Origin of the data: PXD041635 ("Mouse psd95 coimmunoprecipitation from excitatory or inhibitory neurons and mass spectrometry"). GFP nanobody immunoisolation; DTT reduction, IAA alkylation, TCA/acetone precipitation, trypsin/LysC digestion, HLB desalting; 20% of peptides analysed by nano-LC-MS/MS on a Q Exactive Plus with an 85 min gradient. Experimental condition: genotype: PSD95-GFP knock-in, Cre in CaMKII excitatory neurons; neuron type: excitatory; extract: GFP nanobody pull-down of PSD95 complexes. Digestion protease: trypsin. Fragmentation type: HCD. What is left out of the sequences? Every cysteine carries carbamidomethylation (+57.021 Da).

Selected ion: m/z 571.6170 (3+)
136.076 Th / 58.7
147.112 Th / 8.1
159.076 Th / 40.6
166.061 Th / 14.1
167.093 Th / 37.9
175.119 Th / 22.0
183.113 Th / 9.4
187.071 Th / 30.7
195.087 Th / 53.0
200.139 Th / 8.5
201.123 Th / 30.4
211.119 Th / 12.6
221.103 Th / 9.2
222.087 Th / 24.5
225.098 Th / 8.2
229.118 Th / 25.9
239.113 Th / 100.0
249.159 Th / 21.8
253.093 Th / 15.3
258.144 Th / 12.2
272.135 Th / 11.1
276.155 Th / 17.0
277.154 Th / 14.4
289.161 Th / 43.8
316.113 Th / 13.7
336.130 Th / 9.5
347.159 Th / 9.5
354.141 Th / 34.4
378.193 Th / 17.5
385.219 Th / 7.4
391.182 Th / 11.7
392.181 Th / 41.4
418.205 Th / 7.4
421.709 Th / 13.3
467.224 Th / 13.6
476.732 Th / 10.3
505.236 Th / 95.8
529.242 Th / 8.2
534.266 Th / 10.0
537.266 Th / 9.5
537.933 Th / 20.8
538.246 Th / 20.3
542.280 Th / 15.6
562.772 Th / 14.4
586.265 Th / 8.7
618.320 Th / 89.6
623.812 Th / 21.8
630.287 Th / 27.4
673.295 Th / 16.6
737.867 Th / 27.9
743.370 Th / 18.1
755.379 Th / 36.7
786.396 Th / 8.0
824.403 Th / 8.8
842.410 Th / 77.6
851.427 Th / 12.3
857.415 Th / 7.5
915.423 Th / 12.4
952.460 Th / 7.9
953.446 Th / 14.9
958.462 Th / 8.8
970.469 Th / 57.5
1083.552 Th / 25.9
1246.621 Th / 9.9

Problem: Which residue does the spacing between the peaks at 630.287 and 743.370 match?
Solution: A difference of 113.083 is observed; it matches leucine or isoleucine (L/I), residue mass 113.084.

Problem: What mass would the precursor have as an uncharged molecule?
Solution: 1711.829 Da [(m/z − 1.00728) × 3].

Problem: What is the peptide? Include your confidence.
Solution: THDLYIQSHISENR (secure, 99%)

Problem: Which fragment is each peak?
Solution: 239.113 [b2] | 505.236 [y4] | 618.320 [y5] | 842.410 [y7] | 136.076 [imm Y] | 970.469 [y8] | 289.161 [y2] | 392.181 [DLY internal] | 755.379 [y6] | 354.141 [b3] | 201.123 [IS internal] | 737.867 [y12++] | 630.287 [b5] | 229.118 [DL internal] | 1083.552 [y9] | 175.119 [y1] | 623.812 [y10++] | 249.159 [LY-CO internal] | 537.933 [y13+++] | 743.370 [b6] | 378.193 [y6++] | 542.280 [y9++] | 253.093 [HD internal] | 953.446 [y8-NH3] | 277.154 [LY internal] | 467.224 [b4] | 421.709 [y7++] | 211.119 [a2] | 272.135 [y2-NH3] | 476.732 [y8-H2O++] | 1246.621 [y10] | 336.130 [b3-H2O] | 183.113 [IS-H2O internal] | 221.103 [b2-H2O] | 958.462 [b8] | 824.403 [y7-H2O] | 529.242 [HDLY internal] | 225.098 [SH internal] | 952.460 [y8-H2O] | 418.205 [y3]